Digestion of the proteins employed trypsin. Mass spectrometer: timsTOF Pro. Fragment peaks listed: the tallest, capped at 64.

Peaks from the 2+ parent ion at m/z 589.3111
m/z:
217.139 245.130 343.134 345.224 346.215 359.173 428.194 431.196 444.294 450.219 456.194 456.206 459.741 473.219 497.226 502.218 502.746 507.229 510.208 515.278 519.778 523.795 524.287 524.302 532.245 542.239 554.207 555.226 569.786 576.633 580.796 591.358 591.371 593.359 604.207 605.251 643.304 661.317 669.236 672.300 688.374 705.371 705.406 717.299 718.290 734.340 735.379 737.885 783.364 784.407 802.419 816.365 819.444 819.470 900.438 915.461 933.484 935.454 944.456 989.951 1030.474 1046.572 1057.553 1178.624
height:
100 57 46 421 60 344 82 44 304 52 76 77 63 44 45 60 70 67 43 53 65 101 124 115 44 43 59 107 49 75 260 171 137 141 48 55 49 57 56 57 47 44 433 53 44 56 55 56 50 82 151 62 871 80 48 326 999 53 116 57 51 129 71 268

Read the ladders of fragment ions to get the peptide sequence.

At charge 2+, a precursor m/z of 589.3111 gives a neutral mass of 1176.608 Da.

y ions read from the C-terminal end; the starting point is water plus a proton (19.018):
y(n) 345.224: +326.206 = a gap, left open
y(n) 444.294: +99.070 = V
y(n) 591.358: +147.064 = F
y(n) 705.406: +114.048 = N
y(n) 819.444: +114.038 = N
y(n) 933.484: +114.040 = N
y(n) 1046.572: +113.088 = L/I
Going from the last y ion to the whole peptide (MH+): 131.04 = M

Stepping through the b ions from the N-terminus, beginning from a proton (1.007):
b2 245.130: +244.123 = a gap consistent with F + P, or L/I + M
b3 359.173: +114.043 = N
b4 473.219: +114.046 = N
b6 734.340: +261.121 = a gap consistent with F + N

What the steps support is MLNNNFV<326.206>; they leave the rest open. Leu and Ile weigh the same, so both are written L.

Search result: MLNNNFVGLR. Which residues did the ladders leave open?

- GLR: calculated 326.207, observed 326.206
Total: 1176.607 Da calculated, 1176.608 Da from the precursor.

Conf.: 99%
Fragment annotation: 345.224 = y3, 444.294 = y4, 591.358 = y5, 705.406 = y6, 819.444 = y7, 933.484 = y8, 1046.572 = y9, 523.795 = y9 2+, 245.130 = b2, 359.173 = b3, 473.219 = b4, 734.340 = b6, 688.374 = y6-NH3, 802.419 = y7-NH3, 515.278 = y9-NH3 2+, 456.194 = b4-NH3, 717.299 = b6-NH3, 816.365 = b7-NH3, 217.139 = a2, 580.796 = precursor-NH3 2+, 343.134 = int NNN